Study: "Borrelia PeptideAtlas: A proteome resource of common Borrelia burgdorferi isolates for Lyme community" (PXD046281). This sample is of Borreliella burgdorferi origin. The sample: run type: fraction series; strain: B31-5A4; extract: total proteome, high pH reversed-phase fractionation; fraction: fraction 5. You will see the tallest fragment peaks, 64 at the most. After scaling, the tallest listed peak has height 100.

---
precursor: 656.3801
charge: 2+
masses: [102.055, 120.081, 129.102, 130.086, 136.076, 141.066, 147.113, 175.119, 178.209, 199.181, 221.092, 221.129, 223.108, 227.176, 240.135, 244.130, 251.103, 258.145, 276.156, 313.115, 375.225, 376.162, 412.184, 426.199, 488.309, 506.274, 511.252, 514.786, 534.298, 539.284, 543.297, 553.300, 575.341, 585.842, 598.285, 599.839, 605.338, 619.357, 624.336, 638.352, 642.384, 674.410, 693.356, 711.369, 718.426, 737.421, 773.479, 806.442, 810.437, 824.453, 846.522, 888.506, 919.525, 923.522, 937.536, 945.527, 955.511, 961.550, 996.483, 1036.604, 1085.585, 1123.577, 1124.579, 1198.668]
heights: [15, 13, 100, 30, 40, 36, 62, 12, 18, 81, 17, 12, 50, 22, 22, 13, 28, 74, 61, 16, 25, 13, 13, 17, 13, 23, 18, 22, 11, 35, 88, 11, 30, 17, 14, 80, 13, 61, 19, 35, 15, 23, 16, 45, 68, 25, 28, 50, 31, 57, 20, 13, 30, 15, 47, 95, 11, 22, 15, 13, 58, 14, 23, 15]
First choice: YFMRILILN(deam)K
Posterior probability: 99%
Chemical formula: C63H102N14O14S
Monoisotopic mass: 1310.7421 Da
Order not shown by the fragments: Y1-R4, L8-N9
Annotation:
F immonium: 120.081
y1-H2O: 129.102
y1-NH3: 130.086
Y immonium: 136.076
y1: 147.113
y2-H2O: 244.130
y3: 375.225
y4: 488.309
b4: 598.285
b5-H2O: 693.356
b5: 711.369
b6-H2O: 806.442
b6: 824.453
b7-H2O: 919.525
b7: 937.536